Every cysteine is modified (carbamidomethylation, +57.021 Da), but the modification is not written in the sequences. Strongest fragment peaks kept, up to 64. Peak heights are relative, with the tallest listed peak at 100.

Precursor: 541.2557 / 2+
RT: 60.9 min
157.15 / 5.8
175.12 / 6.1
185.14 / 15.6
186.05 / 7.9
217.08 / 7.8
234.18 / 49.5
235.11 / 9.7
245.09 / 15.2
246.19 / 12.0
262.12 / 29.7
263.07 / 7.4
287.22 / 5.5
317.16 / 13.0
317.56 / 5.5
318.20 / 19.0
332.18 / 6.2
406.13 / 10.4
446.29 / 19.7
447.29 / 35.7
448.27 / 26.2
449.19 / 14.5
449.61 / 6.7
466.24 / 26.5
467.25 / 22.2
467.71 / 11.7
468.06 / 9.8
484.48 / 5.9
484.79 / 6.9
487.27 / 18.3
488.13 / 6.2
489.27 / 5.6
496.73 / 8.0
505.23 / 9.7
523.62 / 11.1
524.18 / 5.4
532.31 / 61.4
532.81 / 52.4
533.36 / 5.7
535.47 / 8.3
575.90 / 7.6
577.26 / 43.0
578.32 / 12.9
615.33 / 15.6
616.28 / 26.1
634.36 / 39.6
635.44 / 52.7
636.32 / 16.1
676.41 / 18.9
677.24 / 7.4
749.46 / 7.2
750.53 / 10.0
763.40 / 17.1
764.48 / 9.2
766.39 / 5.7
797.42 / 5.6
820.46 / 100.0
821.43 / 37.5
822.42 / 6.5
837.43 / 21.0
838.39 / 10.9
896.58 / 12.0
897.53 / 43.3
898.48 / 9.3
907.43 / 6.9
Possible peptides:
1. NFGSVMEAAR | 99%
Modifications: none; Calculated monoisotopic mass: 1080.5022 Da; Precursor error: -5.0 ppm; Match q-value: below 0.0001; Source protein: J domain-containing protein (AB1Y20_012132, A0AB34IPQ1); Species: Prymnesium parvum; Neutral mass: 1080.497 Da; Residues whose order the peaks leave open: none
Matched peaks:
ion	m/z
y(8)	820.46
precursor-18(2+)	532.31
a(2)	234.18
y(5)	577.26
y(8) 13C	821.43
b(2)	262.12
y(4)	446.29
y(6)	676.41
b(5)-18	487.27
y(7)	763.40
b(2)-17	245.09
y(3)	317.16
y(5) 13C	578.32
y(2)	246.19
b(4)	406.13
b(5)	505.23
y(7) 13C	764.48
y(6) 13C	677.24
b(9)	907.43
b(5)-18 13C	488.13
y(1)	175.12
y(9)(2+)	484.48
y(1)-18	157.15

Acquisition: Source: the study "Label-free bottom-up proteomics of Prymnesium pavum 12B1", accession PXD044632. Derived from Prymnesium parvum. Conditions of this sample: strain: 12B1; material: lyophilized cell pellet; extract: tryptic peptides (urea/SDS lysate). Proteins were cut into peptides with trypsin. These are CID spectra acquired on Orbitrap Fusion. Fragment m/z values are accurate only to about 0.5.